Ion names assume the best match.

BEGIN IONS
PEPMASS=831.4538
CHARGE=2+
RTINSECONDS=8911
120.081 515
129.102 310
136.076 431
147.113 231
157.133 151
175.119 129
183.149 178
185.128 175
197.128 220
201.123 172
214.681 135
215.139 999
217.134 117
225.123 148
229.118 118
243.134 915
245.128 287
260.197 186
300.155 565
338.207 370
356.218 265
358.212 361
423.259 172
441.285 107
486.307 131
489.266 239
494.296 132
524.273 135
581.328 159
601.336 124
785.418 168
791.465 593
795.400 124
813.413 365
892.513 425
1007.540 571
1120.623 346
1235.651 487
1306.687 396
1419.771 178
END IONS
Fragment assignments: y1 at 147.113 | y2 at 260.197 | y3 at 423.259 | y4 at 494.296 | y5 at 581.328 | y7 at 791.465 | y8 at 892.513 | y9 at 1007.540 | y10 at 1120.623 | y11 at 1235.651 | y12 at 1306.687 | y13 at 1419.771 | b2 at 243.134 | b3 at 356.218 | y1-H2O at 129.102 | b2-H2O at 225.123 | b3-H2O at 338.207 | b5-H2O at 524.273 | a2 at 215.139 | internal LA-CO at 157.133 | internal LA at 185.128 | internal LS at 201.123 | internal DL at 229.118 | internal LAD at 300.155 | imm Y at 136.076
Likeliest peptide: Q(deam)ILADLDTPLSAYLK (0.99)
Modifications: deamidation on Q1; Calculated mass: 1660.8924 Da; Precursor mass error: +0.4 ppm; Bond coverage: 12 of 14; Neutral mass: 1660.893 Da; Order taken from the database: Q1-I2, P9-L10

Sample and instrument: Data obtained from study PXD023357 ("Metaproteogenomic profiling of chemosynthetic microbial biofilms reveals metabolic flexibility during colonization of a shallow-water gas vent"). Conditions of this sample: organism: microbial mat metagenome (Epsilon- and Gammaproteobacteria); material: filamentous microbial biofilm; setting: shallow-water marine gas vent, about 3 m depth; extract: total protein, Laemmli buffer and urea, in-gel trypsin digest; method: label-free nanoLC-MS/MS, C18, Q Exactive HF, data-dependent acquisition. Protease used: trypsin.